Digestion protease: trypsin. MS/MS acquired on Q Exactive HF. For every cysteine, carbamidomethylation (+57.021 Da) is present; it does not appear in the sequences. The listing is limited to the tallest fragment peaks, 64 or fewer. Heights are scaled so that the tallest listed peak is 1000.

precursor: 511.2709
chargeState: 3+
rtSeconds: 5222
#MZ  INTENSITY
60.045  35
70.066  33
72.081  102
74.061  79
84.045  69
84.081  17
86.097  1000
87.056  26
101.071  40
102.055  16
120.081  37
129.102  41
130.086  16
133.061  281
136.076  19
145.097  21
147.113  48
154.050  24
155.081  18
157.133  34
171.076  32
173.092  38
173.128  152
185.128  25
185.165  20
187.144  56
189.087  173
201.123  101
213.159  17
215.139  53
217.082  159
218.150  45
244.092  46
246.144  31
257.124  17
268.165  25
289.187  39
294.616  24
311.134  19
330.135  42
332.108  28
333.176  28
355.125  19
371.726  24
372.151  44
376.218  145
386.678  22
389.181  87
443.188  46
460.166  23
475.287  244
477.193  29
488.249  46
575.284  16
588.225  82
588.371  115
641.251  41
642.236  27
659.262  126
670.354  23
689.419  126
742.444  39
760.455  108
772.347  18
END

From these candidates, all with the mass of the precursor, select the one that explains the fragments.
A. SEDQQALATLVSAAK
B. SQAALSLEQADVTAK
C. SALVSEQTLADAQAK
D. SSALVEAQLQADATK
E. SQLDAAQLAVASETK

A, that is, SEDQQALATLVSAAK.

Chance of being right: 99%
Identified fragments: a1 = 60.045, V immonium = 72.081, y1^2 = 74.061, E-H2O immonium = 84.045, K-NH3 immonium = 84.081, L/I immonium = 86.097, Q immonium = 101.071, E immonium = 102.055, y1-H2O = 129.102, y1-NH3 = 130.086, y3^2 = 145.097, y1 = 147.113, internal AT-H2O = 155.081, internal AL-CO = 157.133, internal AT = 173.092, internal AL = 185.128, internal LV-CO = 185.165, internal TL-CO = 187.144, a2 = 189.087, y2-NH3 = 201.123, internal LV = 213.159, internal TL = 215.139, b2 = 217.082, y2 = 218.150, internal DQ = 244.092, internal QQ = 257.124, y3 = 289.187, b3 = 332.108, y8-H2O^2 = 371.726, internal DQQ = 372.151, y4 = 376.218, internal DQQA = 443.188, b4 = 460.166, y5 = 475.287, b5 = 588.225, y6 = 588.371, b6-H2O = 641.251, b6-NH3 = 642.236, b6 = 659.262, y7 = 689.419, y8-H2O = 742.444, y8 = 760.455, b7 = 772.347